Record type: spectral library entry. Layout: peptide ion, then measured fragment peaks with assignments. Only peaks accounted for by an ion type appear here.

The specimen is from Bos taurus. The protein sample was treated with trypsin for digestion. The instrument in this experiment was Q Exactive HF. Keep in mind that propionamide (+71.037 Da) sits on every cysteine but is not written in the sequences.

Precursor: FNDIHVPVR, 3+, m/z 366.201
86.10 92 (imm L/I); 110.07 27 (imm H); 120.08 100 (imm F); 175.12 26 (y1); 230.08 8 (ND internal);
251.15 6 (IH internal); 304.19 14 (y5²⁺); 360.73 7 (y6²⁺); 371.24 34 (y3); 377.15 5 (b3);
418.25 6 (y7²⁺); 466.75 8 (y8-NH3²⁺); 470.31 18 (y4); 607.37 12 (y5)
How sure: 99%

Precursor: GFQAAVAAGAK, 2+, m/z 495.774
72.08 58 (imm V); 84.04 41 (imm Q-NH3); 84.08 26 (imm K-NH3); 101.07 91 (imm Q); 120.08 51 (imm F);
129.10 62 (y1-H2O); 130.09 14 (y1-NH3); 147.11 41 (y1); 177.10 100 (a2); 205.10 45 (b2);
275.17 13 (y3); 333.16 18 (b3); 346.21 22 (y4); 417.25 45 (y5); 516.32 18 (y6);
587.35 41 (y7); 658.39 57 (y8); 769.42 15 (y9-NH3); 786.45 20 (y9)
How sure: 99%

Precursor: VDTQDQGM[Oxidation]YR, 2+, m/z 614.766
101.07 34 (imm Q); 175.12 100 (y1); 215.10 61 (b2); 338.18 29 (y2); 542.24 44 (y4);
670.30 36 (y5); 721.33 26 (y6-CH4SO); 785.33 85 (y6)
How sure: 99%

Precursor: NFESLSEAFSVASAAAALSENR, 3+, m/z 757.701
175.12 25 (y1); 201.12 13 (SL internal); 212.10 11 (ASA-H2O internal); 230.11 19 (ASA internal); 234.12 61 (a2);
244.09 11 (EN internal); 245.09 11 (b2-NH3); 262.12 61 (b2); 289.16 32 (y2); 391.16 27 (b3);
418.21 23 (y3); 460.18 14 (b4-H2O); 478.19 13 (b4); 505.24 87 (y4); 573.27 16 (b5-H2O);
591.28 13 (b5); 618.32 67 (y5); 689.36 81 (y6); 760.39 97 (y7); 831.43 100 (y8);
878.40 22 (b8); 902.47 35 (y9); 989.50 64 (y10); 1060.53 51 (y11); 1094.48 20 (b10-H2O);
1159.61 11 (y12); 1193.56 13 (b11-H2O); 1246.64 15 (y13)
How sure: 99%

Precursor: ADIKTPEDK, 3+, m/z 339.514
74.06 8 (y1²⁺); 84.04 7 (imm E-H2O); 84.08 36 (imm K-NH3); 86.10 93 (imm L/I); 129.10 100 (y1-H2O);
130.09 12 (y1-NH3); 147.11 21 (y1); 159.08 20 (a2); 187.07 14 (b2); 262.14 24 (y2);
342.13 6 (PED internal); 350.68 7 (y6-NH3²⁺); 359.19 11 (y6²⁺); 406.73 9 (y7-H2O²⁺); 415.74 12 (y7²⁺);
473.24 15 (y8²⁺); 488.24 26 (y4); 571.27 9 (y5-H2O); 589.28 31 (y5); 717.38 14 (y6)
How sure: 99%